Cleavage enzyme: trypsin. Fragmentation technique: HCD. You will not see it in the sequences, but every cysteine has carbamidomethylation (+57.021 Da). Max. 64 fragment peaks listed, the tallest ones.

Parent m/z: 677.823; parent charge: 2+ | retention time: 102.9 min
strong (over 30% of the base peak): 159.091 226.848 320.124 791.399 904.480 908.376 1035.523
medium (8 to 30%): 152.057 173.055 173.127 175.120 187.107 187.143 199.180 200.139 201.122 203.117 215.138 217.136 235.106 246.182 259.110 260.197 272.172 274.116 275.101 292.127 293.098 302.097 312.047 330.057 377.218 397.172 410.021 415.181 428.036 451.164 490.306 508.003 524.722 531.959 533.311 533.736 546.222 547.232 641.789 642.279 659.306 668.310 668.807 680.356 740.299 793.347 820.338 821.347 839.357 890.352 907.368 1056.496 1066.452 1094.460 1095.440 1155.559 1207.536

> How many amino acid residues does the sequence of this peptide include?
Its length is 12 residues.

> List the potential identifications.
DGFMLDGELMVK, 0.99

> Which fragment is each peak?
246.18 is y(2), 377.22 is y(3), 490.31 is y(4), 791.40 is y(7), 904.48 is y(8), 1035.52 is y(9), 173.06 is b(2), 320.12 is b(3), 451.16 is b(4), 292.13 is a(3), 302.10 is internal DGE, 415.18 is internal LDGE

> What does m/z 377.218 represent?
Peak at m/z 377.218, assigned y(3): the last 3 residues (MVK), charge 1+.

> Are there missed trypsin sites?
No, none.

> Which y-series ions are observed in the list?
y2, y3, y4, y7, y8 and y9.

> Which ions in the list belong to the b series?
b2, b3 and b4.